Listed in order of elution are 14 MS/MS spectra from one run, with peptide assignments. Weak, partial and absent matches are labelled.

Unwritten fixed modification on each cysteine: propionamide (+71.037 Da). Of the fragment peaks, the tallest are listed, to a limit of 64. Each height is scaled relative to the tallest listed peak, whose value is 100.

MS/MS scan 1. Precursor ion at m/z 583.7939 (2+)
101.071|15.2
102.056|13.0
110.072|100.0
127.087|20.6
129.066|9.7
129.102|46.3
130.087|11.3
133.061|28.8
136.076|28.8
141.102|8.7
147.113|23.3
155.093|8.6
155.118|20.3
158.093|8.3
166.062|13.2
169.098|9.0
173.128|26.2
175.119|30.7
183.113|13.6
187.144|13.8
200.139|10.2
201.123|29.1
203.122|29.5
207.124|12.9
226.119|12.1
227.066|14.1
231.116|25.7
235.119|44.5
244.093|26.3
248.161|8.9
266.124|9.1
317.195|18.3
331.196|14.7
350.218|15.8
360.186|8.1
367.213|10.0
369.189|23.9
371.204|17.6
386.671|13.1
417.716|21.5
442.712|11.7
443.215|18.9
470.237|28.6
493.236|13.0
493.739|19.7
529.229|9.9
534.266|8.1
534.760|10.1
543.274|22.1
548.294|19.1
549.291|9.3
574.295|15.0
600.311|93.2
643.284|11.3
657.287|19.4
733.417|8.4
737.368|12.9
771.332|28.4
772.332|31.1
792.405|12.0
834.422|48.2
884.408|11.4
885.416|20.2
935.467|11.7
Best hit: VMTPHPGEAAR at M+1
Match confidence: 99%
Cleavages seen: 6 of 10
Fragment ions:
m/z 175.119: y1+
m/z 317.195: y3+
m/z 600.311: y6+
m/z 737.368: y7+
m/z 369.189: y7++
m/z 834.422: y8+
m/z 417.716: y8++
m/z 935.467: y9+
m/z 231.116: b2+
m/z 158.093: y1-NH3+
m/z 360.186: y7-H2O++
m/z 203.122: a2+
m/z 102.056: Imm-E
m/z 110.072: Imm-H

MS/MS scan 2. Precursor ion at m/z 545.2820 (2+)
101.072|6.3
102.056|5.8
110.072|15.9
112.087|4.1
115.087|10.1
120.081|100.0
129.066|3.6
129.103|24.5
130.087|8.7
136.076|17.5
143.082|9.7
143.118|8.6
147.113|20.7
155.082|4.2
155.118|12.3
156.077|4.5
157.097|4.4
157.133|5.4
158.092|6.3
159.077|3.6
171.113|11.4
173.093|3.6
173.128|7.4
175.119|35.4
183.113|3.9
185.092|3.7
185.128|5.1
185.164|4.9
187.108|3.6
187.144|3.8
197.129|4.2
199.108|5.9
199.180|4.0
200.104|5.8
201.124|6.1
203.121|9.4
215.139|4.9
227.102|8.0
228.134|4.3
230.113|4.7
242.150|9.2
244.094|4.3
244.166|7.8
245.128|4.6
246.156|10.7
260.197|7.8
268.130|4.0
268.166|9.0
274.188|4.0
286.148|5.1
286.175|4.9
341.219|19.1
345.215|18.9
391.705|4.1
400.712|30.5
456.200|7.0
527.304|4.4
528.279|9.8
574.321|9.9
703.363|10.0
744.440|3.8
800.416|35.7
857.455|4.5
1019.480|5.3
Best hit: AAFPETQPTK
Match confidence: 99%
Cleavages seen: 6 of 9
Cleavage: one end was not made by the enzyme
Fragment ions:
m/z 147.113: y1+
m/z 345.215: y3+
m/z 574.321: y5+
m/z 703.363: y6+
m/z 800.416: y7+
m/z 400.712: y7++
m/z 143.082: b2+
m/z 129.103: y1-H2O+
m/z 130.087: y1-NH3+
m/z 391.705: y7-H2O++
m/z 115.087: a2+
m/z 101.072: Imm-Q
m/z 102.056: Imm-E
m/z 120.081: Imm-F

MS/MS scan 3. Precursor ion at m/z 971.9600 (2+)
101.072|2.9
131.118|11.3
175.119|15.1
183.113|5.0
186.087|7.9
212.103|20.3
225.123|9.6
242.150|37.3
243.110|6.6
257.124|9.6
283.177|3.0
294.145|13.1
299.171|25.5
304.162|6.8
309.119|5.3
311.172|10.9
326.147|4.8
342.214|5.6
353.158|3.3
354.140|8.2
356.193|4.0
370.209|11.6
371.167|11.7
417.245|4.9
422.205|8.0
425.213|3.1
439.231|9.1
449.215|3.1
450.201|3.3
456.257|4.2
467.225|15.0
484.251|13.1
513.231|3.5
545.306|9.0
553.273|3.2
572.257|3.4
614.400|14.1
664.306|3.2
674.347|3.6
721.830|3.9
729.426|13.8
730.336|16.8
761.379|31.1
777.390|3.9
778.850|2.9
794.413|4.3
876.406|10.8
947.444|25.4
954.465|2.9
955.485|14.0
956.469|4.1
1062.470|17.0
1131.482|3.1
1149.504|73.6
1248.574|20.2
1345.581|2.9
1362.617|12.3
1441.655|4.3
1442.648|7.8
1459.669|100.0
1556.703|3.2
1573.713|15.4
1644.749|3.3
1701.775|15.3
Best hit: IQGANPNVSDADSEQIER
Match confidence: 99%
Cleavages seen: 16 of 17
Cleavage: one end was not made by the enzyme
Fragment ions:
m/z 175.119: y1+
m/z 304.162: y2+
m/z 417.245: y3+
m/z 545.306: y4+
m/z 674.347: y5+
m/z 761.379: y6+
m/z 876.406: y7+
m/z 947.444: y8+
m/z 1062.470: y9+
m/z 1149.504: y10+
m/z 1248.574: y11+
m/z 1362.617: y12+
m/z 1459.669: y13+
m/z 730.336: y13++
m/z 1573.713: y14+
m/z 1644.749: y15+
m/z 1701.775: y16+
m/z 242.150: b2+
m/z 299.171: b3+
m/z 370.209: b4+
m/z 484.251: b5+
m/z 794.413: b8+
m/z 1131.482: y10-H2O+
m/z 1345.581: y12-NH3+
m/z 1441.655: y13-H2O+
m/z 1442.648: y13-NH3+
m/z 721.830: y13-NH3++
m/z 778.850: y14-NH3++
m/z 225.123: b2-NH3+
m/z 467.225: b5-NH3+
m/z 777.390: b8-NH3+
m/z 342.214: a4+
m/z 456.257: a5+
m/z 186.087: internal QG
m/z 212.103: internal NP
m/z 243.110: internal GAN
m/z 257.124: internal QGA
m/z 311.172: internal PNV
m/z 326.147: internal NPN
m/z 371.167: internal QGAN
m/z 425.213: internal NPNV
m/z 513.231: internal PNVSD
m/z 101.072: Imm-Q

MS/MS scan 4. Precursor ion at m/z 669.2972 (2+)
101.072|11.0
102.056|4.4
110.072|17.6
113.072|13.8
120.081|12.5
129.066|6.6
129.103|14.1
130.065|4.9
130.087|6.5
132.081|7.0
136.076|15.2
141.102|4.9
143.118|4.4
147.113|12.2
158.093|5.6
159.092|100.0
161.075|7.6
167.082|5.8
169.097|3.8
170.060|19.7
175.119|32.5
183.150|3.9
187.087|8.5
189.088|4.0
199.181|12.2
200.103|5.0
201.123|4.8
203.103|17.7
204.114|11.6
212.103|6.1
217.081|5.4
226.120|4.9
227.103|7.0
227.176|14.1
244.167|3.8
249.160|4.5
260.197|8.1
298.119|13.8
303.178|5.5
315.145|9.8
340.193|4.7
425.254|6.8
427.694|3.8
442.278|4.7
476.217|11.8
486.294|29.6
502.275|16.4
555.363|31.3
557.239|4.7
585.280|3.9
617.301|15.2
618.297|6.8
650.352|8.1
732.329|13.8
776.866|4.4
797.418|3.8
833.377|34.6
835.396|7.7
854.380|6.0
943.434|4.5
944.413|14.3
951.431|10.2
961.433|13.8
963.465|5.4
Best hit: GMWQTDDAQQR at M+2
Match confidence: 99%
Cleavages seen: 7 of 10
Fragment ions:
m/z 175.119: y1+
m/z 303.178: y2+
m/z 502.275: y4+
m/z 617.301: y5+
m/z 732.329: y6+
m/z 833.377: y7+
m/z 961.433: y8+
m/z 158.093: y1-NH3+
m/z 943.434: y8-H2O+
m/z 944.413: y8-NH3+
m/z 161.075: a2+
m/z 101.072: Imm-Q
m/z 159.092: Imm-W

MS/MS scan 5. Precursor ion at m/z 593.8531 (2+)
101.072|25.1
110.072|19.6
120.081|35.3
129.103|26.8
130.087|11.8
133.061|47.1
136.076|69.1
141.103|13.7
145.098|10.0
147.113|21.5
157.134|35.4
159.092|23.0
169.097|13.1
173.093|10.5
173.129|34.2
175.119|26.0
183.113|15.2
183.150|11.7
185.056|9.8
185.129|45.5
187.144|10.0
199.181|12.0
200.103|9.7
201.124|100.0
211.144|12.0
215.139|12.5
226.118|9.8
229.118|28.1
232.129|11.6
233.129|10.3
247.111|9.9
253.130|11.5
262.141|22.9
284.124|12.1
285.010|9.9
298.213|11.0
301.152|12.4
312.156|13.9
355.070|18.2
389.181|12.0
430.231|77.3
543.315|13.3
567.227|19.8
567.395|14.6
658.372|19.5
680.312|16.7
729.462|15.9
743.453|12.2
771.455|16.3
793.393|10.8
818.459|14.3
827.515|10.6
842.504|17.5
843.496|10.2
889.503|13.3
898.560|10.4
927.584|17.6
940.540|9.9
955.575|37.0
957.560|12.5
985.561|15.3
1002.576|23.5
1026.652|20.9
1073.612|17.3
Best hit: IALLRPYQVN
Match confidence: 99%
Cleavages seen: 7 of 9
Cleavage: one end was not made by the enzyme
Fragment ions:
m/z 133.061: y1+
m/z 232.129: y2+
m/z 1002.576: y8+
m/z 1073.612: y9+
m/z 185.129: b2+
m/z 298.213: b3+
m/z 567.395: b5+
m/z 827.515: b7+
m/z 955.575: b8+
m/z 157.134: a2+
m/z 927.584: a8+
m/z 389.181: internal PYQ
m/z 101.072: Imm-Q
m/z 136.076: Imm-Y

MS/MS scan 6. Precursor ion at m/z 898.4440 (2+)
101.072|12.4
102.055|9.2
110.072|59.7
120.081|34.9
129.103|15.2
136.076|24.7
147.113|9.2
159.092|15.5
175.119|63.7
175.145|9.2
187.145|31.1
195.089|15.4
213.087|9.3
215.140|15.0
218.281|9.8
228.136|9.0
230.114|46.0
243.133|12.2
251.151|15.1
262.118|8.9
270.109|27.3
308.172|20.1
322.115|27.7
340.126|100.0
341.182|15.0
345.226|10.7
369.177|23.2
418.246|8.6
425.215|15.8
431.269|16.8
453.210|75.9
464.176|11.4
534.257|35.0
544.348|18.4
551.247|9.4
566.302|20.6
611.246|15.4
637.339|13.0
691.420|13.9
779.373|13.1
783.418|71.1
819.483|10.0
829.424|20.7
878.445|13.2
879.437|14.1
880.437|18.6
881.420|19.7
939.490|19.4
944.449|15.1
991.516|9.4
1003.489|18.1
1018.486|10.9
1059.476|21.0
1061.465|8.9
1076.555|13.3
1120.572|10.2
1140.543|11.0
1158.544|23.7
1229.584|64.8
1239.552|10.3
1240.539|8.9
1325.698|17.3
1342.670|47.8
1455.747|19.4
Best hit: DSHLIAVDDLYGGTYR at M+1
Match confidence: 99%
Cleavages seen: 8 of 15
Fragment ions:
m/z 175.119: y1+
m/z 829.424: y7+
m/z 944.449: y8+
m/z 1059.476: y9+
m/z 1158.544: y10+
m/z 1229.584: y11+
m/z 1342.670: y12+
m/z 1455.747: y13+
m/z 340.126: b3+
m/z 453.210: b4+
m/z 1140.543: y10-H2O+
m/z 322.115: b3-H2O+
m/z 425.215: a4+
m/z 251.151: internal HL
m/z 110.072: Imm-H
m/z 136.076: Imm-Y

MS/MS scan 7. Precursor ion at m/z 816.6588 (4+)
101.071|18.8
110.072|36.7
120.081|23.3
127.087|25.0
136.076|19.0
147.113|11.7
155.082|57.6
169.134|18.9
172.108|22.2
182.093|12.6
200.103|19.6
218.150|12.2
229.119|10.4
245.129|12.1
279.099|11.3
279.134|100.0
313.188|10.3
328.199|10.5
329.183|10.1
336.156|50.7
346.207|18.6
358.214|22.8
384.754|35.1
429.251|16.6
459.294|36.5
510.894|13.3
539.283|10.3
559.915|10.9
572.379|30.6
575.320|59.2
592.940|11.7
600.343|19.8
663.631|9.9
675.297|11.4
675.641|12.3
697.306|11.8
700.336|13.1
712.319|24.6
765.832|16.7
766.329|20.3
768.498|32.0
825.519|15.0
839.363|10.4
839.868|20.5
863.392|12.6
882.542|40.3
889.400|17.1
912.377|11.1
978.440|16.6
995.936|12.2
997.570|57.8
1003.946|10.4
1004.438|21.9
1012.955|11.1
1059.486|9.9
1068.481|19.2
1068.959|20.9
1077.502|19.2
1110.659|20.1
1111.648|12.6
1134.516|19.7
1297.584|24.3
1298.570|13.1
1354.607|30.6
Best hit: QAIDNGDSEHGTSVHFVTEQLDGGPVILQAK at M+1
Match confidence: 90%
Cleavages seen: 13 of 30
Fragment ions:
m/z 147.113: y1+
m/z 218.150: y2+
m/z 346.207: y3+
m/z 459.294: y4+
m/z 572.379: y5+
m/z 768.498: y7+
m/z 384.754: y7++
m/z 825.519: y8+
m/z 882.542: y9+
m/z 997.570: y10+
m/z 1110.659: y11+
m/z 200.103: b2+
m/z 313.188: b3+
m/z 1012.955: b19++
m/z 675.641: b19+++
m/z 328.199: y3-H2O+
m/z 329.183: y3-NH3+
m/z 182.093: b2-H2O+
m/z 912.377: b9-H2O+
m/z 697.306: b14-H2O++
m/z 765.832: b15-H2O++
m/z 766.329: b15-NH3++
m/z 839.363: b16-H2O++
m/z 839.868: b16-NH3++
m/z 889.400: b17-NH3++
m/z 1003.946: b19-H2O++
m/z 1004.438: b19-NH3++
m/z 101.071: a1+
m/z 172.108: a2+
m/z 127.087: internal GP-CO
m/z 155.082: internal GP
m/z 229.119: internal ID
m/z 110.072: Imm-H
m/z 120.081: Imm-F

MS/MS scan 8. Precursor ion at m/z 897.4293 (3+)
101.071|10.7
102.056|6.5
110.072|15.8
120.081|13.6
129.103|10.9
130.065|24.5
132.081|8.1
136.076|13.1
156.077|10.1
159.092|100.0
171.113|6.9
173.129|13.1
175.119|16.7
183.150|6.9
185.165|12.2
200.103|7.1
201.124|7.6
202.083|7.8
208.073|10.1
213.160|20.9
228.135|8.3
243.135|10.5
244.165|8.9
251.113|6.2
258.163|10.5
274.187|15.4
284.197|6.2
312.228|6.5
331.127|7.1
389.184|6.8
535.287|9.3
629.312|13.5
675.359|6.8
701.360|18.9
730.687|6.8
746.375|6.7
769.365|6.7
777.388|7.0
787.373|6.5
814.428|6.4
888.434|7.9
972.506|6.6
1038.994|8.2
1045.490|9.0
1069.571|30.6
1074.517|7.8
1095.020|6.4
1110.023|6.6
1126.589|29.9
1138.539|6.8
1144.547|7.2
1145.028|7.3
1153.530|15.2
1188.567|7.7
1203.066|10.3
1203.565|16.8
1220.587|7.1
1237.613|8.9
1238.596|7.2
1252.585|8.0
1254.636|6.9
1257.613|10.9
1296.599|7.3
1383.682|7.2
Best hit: LASETPGAFYIDQFNNPANPAAHSR at M+2
Match confidence: 20%
Alternatives: LASETPGAFYIDQFN(deam)NPANPAAHSR at M+1 15%; LEEVQKYLCEEGGEWVRHSNGR at M+1 15%; LASETPGAFYIDQFNN(deam)PANPAAHSR at M+1 10%; something unlisted 40%
Fragment ions (top candidate):
m/z 175.119: y1+
m/z 1045.490: y19++
m/z 1144.547: y21++
m/z 1252.585: y23++
m/z 244.165: a3+
m/z 101.071: Imm-Q
m/z 102.056: Imm-E
m/z 110.072: Imm-H
m/z 120.081: Imm-F
m/z 136.076: Imm-Y

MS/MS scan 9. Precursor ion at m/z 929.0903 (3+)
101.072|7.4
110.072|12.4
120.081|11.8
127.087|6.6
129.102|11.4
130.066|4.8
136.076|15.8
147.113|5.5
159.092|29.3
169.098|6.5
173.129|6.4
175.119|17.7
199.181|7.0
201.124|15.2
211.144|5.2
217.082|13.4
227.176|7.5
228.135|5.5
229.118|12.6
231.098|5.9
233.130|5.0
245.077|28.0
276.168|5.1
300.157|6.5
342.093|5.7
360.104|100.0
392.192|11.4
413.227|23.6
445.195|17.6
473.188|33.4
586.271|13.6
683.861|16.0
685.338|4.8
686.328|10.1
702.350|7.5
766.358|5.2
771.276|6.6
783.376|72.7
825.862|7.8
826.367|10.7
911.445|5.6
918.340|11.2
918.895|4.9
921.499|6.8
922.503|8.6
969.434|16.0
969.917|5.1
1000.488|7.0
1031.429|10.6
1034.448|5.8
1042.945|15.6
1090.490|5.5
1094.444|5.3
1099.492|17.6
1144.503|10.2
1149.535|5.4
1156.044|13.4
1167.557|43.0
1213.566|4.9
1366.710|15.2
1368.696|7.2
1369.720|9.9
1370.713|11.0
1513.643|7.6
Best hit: DEDIIIFTADHGCDPTWPGTDHTR at M+2
Match confidence: 99%
Cleavages seen: 14 of 23
Fragment ions:
m/z 175.119: y1+
m/z 276.168: y2+
m/z 413.227: y3+
m/z 686.328: y6+
m/z 783.376: y7+
m/z 392.192: y7++
m/z 1167.557: y10+
m/z 1513.643: y13+
m/z 825.862: y14++
m/z 918.895: y16++
m/z 1042.945: y18++
m/z 1099.492: y19++
m/z 1156.044: y20++
m/z 245.077: b2+
m/z 360.104: b3+
m/z 473.188: b4+
m/z 586.271: b5+
m/z 766.358: y7-NH3+
m/z 1149.535: y10-H2O+
m/z 1034.448: y18-NH3++
m/z 1090.490: y19-H2O++
m/z 342.093: b3-H2O+
m/z 217.082: a2+
m/z 445.195: a4+
m/z 199.181: internal II-CO
m/z 201.124: internal DI-CO
m/z 227.176: internal II
m/z 229.118: internal DI
m/z 110.072: Imm-H
m/z 120.081: Imm-F
m/z 159.092: Imm-W
m/z 826.367: y14++ isotope

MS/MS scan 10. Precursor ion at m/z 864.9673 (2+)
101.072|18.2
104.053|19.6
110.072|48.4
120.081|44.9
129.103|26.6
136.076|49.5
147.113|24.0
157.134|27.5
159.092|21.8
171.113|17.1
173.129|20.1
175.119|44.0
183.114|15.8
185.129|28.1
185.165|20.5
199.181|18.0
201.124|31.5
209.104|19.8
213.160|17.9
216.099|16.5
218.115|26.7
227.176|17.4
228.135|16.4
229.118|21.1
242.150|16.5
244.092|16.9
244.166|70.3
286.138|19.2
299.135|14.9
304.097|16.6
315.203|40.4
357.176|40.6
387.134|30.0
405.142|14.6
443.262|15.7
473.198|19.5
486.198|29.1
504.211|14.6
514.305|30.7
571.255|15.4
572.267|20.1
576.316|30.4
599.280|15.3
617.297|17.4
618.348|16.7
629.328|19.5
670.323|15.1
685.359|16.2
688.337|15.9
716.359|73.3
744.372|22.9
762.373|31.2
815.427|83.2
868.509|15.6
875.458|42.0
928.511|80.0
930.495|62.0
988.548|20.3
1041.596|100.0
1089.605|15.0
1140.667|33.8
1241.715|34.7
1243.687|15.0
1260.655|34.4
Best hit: LAN(deam)GMTVLLVSDAQAPK
Match confidence: 98%
Cleavages seen: 14 of 16
Fragment ions:
m/z 147.113: y1+
m/z 244.166: y2+
m/z 315.203: y3+
m/z 443.262: y4+
m/z 514.305: y5+
m/z 629.328: y6+
m/z 716.359: y7+
m/z 815.427: y8+
m/z 928.511: y9+
m/z 1041.596: y10+
m/z 1140.667: y11+
m/z 1241.715: y12+
m/z 185.129: b2+
m/z 357.176: b4+
m/z 688.337: b7+
m/z 129.103: y1-H2O+
m/z 571.255: b6-H2O+
m/z 670.323: b7-H2O+
m/z 157.134: a2+
m/z 173.129: internal TV-CO
m/z 183.114: internal TV-H2O
m/z 185.165: internal VL-CO
m/z 199.181: internal LL-CO
m/z 201.124: internal TV
m/z 213.160: internal VL
m/z 227.176: internal LL
m/z 244.092: internal AN(deam)G
m/z 304.097: internal N(deam)GM
m/z 405.142: internal N(deam)GMT
m/z 101.072: Imm-Q
m/z 104.053: Imm-M

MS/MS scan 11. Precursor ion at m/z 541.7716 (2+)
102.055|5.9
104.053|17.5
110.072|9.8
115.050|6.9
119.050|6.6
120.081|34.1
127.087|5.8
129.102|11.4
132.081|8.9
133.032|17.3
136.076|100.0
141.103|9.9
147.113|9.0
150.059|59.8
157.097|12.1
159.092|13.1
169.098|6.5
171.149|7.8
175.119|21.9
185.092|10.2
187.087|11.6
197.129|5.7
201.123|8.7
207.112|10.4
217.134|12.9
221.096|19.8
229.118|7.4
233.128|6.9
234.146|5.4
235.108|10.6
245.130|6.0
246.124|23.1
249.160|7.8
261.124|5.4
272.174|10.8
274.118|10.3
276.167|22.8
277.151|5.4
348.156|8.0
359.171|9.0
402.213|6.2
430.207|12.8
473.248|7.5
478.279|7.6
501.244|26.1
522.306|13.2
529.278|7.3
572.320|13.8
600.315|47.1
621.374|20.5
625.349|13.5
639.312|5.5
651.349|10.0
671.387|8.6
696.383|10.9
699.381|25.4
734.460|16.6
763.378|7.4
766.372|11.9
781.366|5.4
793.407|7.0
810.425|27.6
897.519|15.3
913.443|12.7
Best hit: VPFGGAAVYAM
Match confidence: 99%
Cleavages seen: 6 of 10
Cleavage: one end was not made by the enzyme
Fragment ions:
m/z 150.059: y1+
m/z 221.096: y2+
m/z 197.129: b2+
m/z 529.278: b6+
m/z 600.315: b7+
m/z 699.381: b8+
m/z 572.320: a7+
m/z 671.387: a8+
m/z 359.171: internal PFGG
m/z 430.207: internal PFGGA
m/z 501.244: internal PFGGAA
m/z 104.053: Imm-M
m/z 120.081: Imm-F
m/z 136.076: Imm-Y

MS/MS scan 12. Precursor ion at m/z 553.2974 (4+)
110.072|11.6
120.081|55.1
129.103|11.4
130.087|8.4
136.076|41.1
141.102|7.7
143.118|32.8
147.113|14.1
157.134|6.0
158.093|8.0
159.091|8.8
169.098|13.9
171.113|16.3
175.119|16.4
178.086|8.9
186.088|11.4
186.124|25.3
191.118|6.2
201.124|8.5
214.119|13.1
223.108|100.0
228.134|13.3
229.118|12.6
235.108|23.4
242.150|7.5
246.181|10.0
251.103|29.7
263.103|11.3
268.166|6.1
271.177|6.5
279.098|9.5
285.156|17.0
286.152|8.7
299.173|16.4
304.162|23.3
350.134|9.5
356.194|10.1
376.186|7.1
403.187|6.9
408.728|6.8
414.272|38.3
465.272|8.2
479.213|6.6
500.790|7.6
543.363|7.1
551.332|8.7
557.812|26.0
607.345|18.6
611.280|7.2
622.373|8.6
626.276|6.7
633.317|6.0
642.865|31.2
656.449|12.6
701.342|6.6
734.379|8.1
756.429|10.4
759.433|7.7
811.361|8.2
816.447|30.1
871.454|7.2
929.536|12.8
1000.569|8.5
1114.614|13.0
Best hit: SYIDFAGGIAVNALGHAHPAVK at M+2
Match confidence: 99%
Cleavages seen: 17 of 21
Fragment ions:
m/z 147.113: y1+
m/z 246.181: y2+
m/z 414.272: y4+
m/z 551.332: y5+
m/z 622.373: y6+
m/z 759.433: y7+
m/z 816.447: y8+
m/z 408.728: y8++
m/z 929.536: y9+
m/z 465.272: y9++
m/z 1000.569: y10+
m/z 500.790: y10++
m/z 1114.614: y11+
m/z 557.812: y11++
m/z 607.345: y12++
m/z 642.865: y13++
m/z 756.429: y16++
m/z 251.103: b2+
m/z 479.213: b4+
m/z 626.276: b5+
m/z 811.361: b8+
m/z 129.103: y1-H2O+
m/z 130.087: y1-NH3+
m/z 223.108: a2+
m/z 141.102: internal PA-CO
m/z 143.118: internal GI-CO
m/z 158.093: internal NA-CO
m/z 169.098: internal PA
m/z 171.113: internal GI
m/z 186.088: internal NA
m/z 186.124: internal VN-CO
m/z 201.124: internal ID-CO
m/z 214.119: internal VN
m/z 228.134: internal GGI
m/z 229.118: internal ID
m/z 235.108: internal DF-CO
m/z 242.150: internal GIA
m/z 263.103: internal DF
m/z 268.166: internal PAV
m/z 285.156: internal AVN
m/z 299.173: internal NAL
m/z 356.194: internal AVNA
m/z 376.186: internal IDF
m/z 403.187: internal GHAH
m/z 110.072: Imm-H
m/z 120.081: Imm-F
m/z 136.076: Imm-Y

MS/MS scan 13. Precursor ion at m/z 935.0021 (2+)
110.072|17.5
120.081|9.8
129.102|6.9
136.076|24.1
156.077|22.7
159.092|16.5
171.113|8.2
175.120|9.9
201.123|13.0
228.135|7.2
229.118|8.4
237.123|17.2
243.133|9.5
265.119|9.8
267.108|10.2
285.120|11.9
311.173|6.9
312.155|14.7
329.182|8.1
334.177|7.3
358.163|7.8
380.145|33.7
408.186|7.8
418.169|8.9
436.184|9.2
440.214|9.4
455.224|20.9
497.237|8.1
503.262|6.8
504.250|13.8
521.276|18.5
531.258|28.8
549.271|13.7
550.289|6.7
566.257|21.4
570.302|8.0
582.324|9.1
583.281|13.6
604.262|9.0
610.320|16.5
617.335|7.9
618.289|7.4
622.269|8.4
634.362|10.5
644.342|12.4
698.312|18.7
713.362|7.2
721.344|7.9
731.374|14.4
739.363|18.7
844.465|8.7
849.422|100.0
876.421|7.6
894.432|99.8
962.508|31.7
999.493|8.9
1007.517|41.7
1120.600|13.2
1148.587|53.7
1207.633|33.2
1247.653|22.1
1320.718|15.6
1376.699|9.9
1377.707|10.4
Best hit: LGGTGYLSILPVDQGIEH
Match confidence: 90%
Cleavages seen: 13 of 17
Cleavage: one end was not made by the enzyme
Fragment ions:
m/z 156.077: y1+
m/z 285.120: y2+
m/z 455.224: y4+
m/z 583.281: y5+
m/z 698.312: y6+
m/z 894.432: y8+
m/z 1007.517: y9+
m/z 1120.600: y10+
m/z 1207.633: y11+
m/z 1320.718: y12+
m/z 171.113: b2+
m/z 228.135: b3+
m/z 329.182: b4+
m/z 549.271: b6+
m/z 267.108: y2-H2O+
m/z 566.257: y5-NH3+
m/z 876.421: y8-H2O+
m/z 311.173: b4-H2O+
m/z 531.258: b6-H2O+
m/z 644.342: b7-H2O+
m/z 731.374: b8-H2O+
m/z 844.465: b9-H2O+
m/z 521.276: a6+
m/z 201.123: internal LS
m/z 243.133: internal IE
m/z 312.155: internal PVD
m/z 334.177: internal GYL
m/z 440.214: internal PVDQ
m/z 497.237: internal PVDQG
m/z 610.320: internal PVDQGI
m/z 110.072: Imm-H
m/z 136.076: Imm-Y

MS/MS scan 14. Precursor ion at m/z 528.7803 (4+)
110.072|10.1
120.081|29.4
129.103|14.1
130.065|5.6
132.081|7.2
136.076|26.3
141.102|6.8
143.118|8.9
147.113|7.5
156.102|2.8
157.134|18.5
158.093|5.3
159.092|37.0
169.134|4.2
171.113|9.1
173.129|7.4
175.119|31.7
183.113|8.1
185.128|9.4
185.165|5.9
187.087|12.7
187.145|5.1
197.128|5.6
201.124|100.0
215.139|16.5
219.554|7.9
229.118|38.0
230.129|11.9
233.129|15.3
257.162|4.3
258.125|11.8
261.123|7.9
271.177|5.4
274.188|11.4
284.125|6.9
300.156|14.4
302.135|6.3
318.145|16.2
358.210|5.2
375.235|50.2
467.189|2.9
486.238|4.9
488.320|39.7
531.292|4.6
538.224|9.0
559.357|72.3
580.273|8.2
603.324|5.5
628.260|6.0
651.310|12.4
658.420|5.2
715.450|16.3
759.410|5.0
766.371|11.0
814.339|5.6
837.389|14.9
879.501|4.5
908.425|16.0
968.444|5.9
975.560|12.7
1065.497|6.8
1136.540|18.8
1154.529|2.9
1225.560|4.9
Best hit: DLAWIEEHAAPYGVALTVR at M+1
Match confidence: 99%
Cleavages seen: 12 of 18
Fragment ions:
m/z 175.119: y1+
m/z 274.188: y2+
m/z 375.235: y3+
m/z 488.320: y4+
m/z 559.357: y5+
m/z 658.420: y6+
m/z 715.450: y7+
m/z 975.560: y9+
m/z 229.118: b2+
m/z 300.156: b3+
m/z 486.238: b4+
m/z 1065.497: b9+
m/z 1136.540: b10+
m/z 158.093: y1-NH3+
m/z 257.162: y2-NH3+
m/z 358.210: y3-NH3+
m/z 271.177: y5-H2O++
m/z 201.124: a2+
m/z 143.118: internal VA-CO
m/z 157.134: internal LA-CO
m/z 171.113: internal VA
m/z 185.128: internal LA
m/z 187.145: internal LT-CO
m/z 197.128: internal LT-H2O
m/z 215.139: internal LT
m/z 230.129: internal AW-CO
m/z 233.129: internal PY-CO
m/z 258.125: internal AW
m/z 261.123: internal PY
m/z 318.145: internal PYG
m/z 467.189: internal EEHA
m/z 110.072: Imm-H
m/z 136.076: Imm-Y
m/z 159.092: Imm-W

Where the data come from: Proteins were cut into peptides with trypsin. Measurements were performed with Q Exactive as the instrument.